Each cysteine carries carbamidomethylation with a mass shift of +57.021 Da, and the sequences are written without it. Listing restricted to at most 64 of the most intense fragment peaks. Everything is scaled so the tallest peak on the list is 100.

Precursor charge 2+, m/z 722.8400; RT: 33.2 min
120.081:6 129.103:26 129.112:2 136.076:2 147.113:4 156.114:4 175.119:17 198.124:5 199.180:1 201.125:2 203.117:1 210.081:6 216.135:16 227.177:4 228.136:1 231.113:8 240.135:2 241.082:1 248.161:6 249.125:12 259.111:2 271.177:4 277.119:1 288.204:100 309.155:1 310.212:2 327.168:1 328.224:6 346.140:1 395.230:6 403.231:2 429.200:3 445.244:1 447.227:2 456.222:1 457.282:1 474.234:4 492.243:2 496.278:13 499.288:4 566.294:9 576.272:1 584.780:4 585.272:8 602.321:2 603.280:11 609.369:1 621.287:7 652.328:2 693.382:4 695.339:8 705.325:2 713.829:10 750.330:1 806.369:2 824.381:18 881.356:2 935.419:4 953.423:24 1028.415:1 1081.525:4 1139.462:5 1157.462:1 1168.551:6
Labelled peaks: 175.12 [y1], 288.20 [y2], 403.23 [y3], 566.29 [y4], 695.34 [y5], 824.38 [y6], 953.42 [y7], 1081.53 [y8], 1168.55 [y9], 584.78 [y9^2+], 277.12 [b2], 492.24 [b4], 621.29 [b5], 750.33 [b6], 1157.46 [b9], 271.18 [y2-17], 806.37 [y6-18], 935.42 [y7-18], 259.11 [b2-18], 346.14 [b3-18], 474.23 [b4-18], 603.28 [b5-18], 1139.46 [b9-18], 249.13 [a2], 713.83 [prec-18^2+], 198.12 [int SK-18], 216.14 [int SK], 120.08 [imm. F], 136.08 [imm. Y]
Assignment: EFSKEEEYDIR
Probability: 0.90
Alternative assignments: n/a
Molecular formula: C63H93N15O24; Calculated mass: 1443.6518 Da; Precursor mass error: +9.4 ppm; Explained intensity: 68%

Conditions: organism=Homo sapiens. Ion dissociation was performed by HCD.